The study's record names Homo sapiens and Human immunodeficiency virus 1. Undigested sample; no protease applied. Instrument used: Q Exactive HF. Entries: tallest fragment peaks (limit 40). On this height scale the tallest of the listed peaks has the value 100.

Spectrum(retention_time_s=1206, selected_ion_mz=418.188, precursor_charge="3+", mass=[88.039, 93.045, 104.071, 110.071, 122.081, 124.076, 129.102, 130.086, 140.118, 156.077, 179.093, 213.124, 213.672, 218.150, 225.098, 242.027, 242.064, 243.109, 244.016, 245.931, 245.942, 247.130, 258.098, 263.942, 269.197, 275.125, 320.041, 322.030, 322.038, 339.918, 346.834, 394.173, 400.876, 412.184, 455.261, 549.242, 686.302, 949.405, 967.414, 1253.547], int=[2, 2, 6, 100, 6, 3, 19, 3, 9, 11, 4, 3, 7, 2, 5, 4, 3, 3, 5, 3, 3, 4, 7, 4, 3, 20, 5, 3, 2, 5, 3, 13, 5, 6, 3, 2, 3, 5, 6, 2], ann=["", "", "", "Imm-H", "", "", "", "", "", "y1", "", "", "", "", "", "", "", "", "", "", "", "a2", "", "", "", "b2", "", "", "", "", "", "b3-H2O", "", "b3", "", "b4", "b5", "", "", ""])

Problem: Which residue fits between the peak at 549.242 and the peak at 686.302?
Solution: The peaks are 137.060 apart, matching histidine (H) with residue mass 137.059.

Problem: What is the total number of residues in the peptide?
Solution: Peptide length = 9 residues.

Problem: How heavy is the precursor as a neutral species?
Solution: It is 1251.542 Da, since (m/z − 1.00728) × 3 gives that value.

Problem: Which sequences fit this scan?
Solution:
* HHHHHHHHH (prob. 0.99)